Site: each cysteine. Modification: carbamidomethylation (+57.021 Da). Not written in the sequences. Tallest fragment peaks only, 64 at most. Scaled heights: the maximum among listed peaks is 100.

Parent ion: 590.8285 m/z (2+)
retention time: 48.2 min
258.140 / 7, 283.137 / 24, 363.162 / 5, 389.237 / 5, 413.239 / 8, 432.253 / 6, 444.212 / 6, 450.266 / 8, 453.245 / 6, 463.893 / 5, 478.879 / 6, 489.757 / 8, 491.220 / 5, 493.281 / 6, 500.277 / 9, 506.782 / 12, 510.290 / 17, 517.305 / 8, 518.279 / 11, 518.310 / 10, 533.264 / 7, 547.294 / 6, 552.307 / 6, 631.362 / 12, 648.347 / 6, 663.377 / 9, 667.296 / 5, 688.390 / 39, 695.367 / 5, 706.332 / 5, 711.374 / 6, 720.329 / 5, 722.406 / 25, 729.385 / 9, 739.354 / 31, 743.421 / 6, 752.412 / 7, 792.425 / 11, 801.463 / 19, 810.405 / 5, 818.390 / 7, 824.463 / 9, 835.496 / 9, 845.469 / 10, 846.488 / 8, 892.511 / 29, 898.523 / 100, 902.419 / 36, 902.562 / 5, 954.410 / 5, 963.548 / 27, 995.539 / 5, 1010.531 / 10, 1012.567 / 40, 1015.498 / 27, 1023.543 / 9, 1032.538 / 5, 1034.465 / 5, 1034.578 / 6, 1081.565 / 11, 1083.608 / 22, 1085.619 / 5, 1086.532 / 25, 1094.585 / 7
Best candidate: PANPLGIEIEK
Reliability: 99%
Next best: nothing close
Modified residues: none; Precursor mass error: -6.3 ppm; Bond coverage: 8 of 10; Protein match: Exocyst complex component 2 (EXOC2, Q96KP1); Species: Homo sapiens; Neutral mass: 1179.642 Da
Ion assignments: {"y3": 389.237, "y4": 518.279, "y5": 631.362, "y6": 688.390, "y7": 801.463, "y8": 898.523, "y9": 1012.567, "y9++": 506.782, "y10": 1083.608, "b3": 283.137, "b5": 493.281, "b7": 663.377, "b8": 792.425, "y2-H2O": 258.140, "y4-H2O": 500.277, "y9-NH3": 995.539, "b4-NH3": 363.162, "b6-NH3": 533.264, "internal-LGIE": 413.239, "internal-PLGIE": 510.290}

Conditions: Organism: Homo sapiens. The sample: material: esophagogastric junction tissue. For digestion, trypsin was used. Spectra were acquired on autoflex.